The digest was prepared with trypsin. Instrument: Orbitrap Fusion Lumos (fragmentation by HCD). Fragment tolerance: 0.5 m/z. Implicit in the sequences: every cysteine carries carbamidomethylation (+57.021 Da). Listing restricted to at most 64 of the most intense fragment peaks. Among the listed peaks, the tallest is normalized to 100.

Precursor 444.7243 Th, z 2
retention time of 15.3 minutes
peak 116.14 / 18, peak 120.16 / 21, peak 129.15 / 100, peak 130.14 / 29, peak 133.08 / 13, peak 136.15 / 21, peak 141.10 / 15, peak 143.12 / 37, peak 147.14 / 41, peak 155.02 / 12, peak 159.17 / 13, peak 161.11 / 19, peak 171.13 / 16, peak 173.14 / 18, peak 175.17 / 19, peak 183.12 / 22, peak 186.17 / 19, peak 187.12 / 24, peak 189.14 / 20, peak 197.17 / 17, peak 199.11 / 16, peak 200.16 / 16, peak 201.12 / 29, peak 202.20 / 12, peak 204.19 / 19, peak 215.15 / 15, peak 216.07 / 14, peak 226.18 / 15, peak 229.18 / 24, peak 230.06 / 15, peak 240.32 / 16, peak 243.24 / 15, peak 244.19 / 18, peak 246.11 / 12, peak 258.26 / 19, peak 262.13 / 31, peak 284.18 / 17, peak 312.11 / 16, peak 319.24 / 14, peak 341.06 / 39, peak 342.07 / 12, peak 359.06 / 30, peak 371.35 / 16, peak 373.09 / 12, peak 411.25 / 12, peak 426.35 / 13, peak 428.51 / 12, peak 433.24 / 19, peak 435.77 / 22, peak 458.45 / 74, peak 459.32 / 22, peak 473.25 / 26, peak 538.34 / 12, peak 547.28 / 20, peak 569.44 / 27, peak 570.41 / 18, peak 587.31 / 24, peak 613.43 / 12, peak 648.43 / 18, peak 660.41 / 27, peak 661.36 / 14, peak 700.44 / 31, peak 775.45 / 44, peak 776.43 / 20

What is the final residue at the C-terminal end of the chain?
It is lysine (K).

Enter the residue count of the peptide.
The peptide has 8 residues.

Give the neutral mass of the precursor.
887.434 Da. Working: subtract the proton mass 1.00728 from the m/z, then multiply by 2.

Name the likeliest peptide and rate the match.
IDINNDGK [99%]

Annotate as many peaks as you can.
{"y1-H2O": 129.15, "y1": 147.14, "y2-H2O": 186.17, "y2-NH3": 187.12, "a2": 201.12, "y2": 204.19, "b2": 229.18, "y3": 319.24, "y4": 433.24, "precursor-H2O^2": 435.77, "y5": 547.28, "y6": 660.41, "y6 M+1": 661.36, "y7": 775.45, "y7 M+1": 776.43}

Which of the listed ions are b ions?
b2.